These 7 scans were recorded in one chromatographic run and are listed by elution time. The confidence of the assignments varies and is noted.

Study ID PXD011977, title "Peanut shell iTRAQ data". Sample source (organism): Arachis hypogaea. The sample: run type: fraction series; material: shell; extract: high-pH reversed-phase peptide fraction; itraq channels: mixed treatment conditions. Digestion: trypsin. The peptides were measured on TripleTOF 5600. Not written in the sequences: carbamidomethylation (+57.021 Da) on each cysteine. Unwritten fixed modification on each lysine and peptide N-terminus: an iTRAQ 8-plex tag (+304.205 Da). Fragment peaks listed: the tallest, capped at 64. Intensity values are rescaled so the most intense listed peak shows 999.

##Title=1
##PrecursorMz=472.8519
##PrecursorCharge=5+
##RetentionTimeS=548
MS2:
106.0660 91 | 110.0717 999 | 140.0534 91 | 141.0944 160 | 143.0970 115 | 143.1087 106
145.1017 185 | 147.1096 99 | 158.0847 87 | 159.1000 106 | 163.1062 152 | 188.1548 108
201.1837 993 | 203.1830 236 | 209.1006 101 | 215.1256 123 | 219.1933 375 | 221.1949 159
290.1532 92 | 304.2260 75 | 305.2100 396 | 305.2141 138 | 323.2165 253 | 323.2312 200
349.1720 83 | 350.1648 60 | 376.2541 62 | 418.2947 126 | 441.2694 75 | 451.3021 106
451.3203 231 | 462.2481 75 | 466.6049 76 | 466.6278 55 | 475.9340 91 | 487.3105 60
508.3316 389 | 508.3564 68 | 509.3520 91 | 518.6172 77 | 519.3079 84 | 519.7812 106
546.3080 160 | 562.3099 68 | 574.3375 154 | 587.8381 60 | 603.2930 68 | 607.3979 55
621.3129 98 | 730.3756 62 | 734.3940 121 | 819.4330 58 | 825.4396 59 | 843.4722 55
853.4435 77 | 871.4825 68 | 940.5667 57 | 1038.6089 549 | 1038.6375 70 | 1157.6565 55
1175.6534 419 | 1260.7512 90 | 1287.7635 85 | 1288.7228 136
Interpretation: no reliable match

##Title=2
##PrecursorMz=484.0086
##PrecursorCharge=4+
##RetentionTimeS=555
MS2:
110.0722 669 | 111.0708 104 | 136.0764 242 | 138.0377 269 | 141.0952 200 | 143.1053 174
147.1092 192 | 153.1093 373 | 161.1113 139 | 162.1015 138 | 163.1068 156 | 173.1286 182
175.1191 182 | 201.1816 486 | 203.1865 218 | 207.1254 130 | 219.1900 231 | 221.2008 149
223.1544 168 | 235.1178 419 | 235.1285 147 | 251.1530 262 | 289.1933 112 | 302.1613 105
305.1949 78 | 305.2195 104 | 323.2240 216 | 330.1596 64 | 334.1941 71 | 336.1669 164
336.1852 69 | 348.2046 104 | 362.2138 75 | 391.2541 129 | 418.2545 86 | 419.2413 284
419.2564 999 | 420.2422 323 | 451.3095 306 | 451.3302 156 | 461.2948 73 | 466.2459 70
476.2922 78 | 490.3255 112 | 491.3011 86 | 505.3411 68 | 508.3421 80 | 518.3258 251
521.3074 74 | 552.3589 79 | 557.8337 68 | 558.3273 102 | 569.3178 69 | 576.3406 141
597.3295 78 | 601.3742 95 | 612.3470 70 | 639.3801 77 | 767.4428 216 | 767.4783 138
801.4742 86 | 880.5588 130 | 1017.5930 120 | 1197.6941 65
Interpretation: unidentified

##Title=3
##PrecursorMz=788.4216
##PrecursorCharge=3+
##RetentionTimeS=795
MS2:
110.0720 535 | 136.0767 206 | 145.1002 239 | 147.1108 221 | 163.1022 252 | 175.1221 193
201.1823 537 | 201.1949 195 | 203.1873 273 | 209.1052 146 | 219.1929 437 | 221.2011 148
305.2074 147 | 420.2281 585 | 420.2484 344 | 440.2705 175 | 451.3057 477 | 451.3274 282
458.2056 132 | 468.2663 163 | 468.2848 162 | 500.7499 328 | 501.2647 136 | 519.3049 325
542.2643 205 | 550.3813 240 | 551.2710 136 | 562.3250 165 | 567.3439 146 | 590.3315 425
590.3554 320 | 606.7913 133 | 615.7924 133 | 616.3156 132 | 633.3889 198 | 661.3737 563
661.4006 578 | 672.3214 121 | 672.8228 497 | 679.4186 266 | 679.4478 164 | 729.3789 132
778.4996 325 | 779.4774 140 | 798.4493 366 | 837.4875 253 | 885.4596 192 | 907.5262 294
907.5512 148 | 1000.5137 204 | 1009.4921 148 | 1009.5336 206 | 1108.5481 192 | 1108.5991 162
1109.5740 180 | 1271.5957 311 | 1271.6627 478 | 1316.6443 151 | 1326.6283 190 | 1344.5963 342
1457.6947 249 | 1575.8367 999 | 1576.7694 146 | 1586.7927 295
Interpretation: no confident match

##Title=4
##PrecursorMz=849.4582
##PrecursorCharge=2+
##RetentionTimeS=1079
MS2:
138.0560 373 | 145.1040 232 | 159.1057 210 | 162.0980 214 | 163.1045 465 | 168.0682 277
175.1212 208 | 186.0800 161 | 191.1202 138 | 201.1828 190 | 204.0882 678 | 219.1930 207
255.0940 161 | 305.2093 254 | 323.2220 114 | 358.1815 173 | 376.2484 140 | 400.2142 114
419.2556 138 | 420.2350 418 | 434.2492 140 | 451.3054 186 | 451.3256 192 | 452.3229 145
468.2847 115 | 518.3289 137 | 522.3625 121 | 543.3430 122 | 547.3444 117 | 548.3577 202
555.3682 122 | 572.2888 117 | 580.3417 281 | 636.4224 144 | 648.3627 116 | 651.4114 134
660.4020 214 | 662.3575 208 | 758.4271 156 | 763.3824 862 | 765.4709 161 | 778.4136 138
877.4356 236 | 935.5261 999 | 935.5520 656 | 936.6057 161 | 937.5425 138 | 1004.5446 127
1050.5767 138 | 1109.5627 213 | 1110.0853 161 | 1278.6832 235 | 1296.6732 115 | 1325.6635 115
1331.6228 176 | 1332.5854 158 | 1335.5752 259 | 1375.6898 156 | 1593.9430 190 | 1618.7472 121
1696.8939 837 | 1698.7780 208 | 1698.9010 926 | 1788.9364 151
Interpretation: DLDDPPGEGPILR
Reliability: tentative
Ions assigned: 175.1212 y1 +R, 555.3682 y5, 935.5261 y9, 1050.5767 y10 +D, 1278.6832 y12 +LD, 420.2350 b1 +D, 648.3627 b3 +LD, 763.3824 b4 +D

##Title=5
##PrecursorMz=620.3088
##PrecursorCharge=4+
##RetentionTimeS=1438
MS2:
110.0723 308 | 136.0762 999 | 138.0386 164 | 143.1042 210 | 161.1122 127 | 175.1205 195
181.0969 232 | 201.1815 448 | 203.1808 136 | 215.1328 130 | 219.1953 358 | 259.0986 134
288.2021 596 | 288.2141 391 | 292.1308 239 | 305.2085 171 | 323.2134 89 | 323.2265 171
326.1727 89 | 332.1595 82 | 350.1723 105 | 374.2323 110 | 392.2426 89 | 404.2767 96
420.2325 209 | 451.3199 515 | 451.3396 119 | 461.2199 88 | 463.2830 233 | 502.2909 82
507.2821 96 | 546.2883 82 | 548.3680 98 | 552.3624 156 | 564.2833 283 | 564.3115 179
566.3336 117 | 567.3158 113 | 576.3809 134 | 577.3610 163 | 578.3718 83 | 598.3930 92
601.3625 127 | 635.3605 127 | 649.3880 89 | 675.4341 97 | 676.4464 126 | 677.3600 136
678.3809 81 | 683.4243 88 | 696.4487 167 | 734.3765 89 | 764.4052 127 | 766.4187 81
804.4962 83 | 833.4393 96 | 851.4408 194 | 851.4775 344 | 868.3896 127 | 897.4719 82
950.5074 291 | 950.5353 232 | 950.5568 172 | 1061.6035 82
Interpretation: unidentified

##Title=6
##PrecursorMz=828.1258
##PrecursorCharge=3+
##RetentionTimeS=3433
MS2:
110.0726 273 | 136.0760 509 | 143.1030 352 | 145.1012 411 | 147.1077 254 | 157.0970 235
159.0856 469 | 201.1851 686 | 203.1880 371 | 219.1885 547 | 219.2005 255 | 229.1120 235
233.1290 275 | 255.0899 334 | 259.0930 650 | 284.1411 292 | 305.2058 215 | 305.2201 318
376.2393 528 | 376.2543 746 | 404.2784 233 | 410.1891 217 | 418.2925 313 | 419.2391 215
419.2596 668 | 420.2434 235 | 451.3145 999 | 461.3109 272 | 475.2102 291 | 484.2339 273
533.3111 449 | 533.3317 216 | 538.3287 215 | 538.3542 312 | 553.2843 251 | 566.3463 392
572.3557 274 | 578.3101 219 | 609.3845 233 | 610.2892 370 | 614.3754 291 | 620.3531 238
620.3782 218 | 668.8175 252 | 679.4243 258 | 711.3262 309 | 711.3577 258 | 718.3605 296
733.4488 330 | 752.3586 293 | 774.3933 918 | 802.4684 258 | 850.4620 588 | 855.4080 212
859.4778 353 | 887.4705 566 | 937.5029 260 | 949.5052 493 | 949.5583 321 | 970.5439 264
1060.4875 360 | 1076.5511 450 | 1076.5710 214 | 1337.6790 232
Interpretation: APVYDVPSAIDILLTGSYQR
Reliability: tentative
Ions assigned: 610.2892 y5, 937.5029 y8 +LLT, 376.2543 b1 +A, 850.4620 b5, 136.0760 immonium Y

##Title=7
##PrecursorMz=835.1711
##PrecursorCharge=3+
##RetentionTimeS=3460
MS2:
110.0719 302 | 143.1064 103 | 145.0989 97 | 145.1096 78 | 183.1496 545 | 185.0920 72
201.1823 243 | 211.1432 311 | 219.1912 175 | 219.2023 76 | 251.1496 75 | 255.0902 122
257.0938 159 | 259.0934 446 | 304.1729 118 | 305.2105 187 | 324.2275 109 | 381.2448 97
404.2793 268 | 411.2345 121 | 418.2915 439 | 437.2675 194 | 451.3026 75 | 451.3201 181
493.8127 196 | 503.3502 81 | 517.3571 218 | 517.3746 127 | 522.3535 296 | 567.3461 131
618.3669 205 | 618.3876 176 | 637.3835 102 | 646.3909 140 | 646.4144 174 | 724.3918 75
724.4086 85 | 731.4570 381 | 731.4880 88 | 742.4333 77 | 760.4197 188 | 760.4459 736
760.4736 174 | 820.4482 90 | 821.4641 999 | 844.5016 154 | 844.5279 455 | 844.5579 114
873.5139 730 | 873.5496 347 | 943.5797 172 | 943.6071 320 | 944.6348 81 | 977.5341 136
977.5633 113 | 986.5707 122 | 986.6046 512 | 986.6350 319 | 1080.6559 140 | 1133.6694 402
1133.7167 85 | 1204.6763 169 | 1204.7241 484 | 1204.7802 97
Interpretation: LVNEILIEPCQVPSRK
Reliability: fair
Ions assigned: 451.3201 y1 +K, 418.2915 b1 +L, 517.3571 b2 +V, 760.4459 b4 +NE, 873.5496 b5 +I, 986.6046 b6 +L, 437.2675 y5-NH3++, 742.4333 b4-H2O, 305.2105 intact tag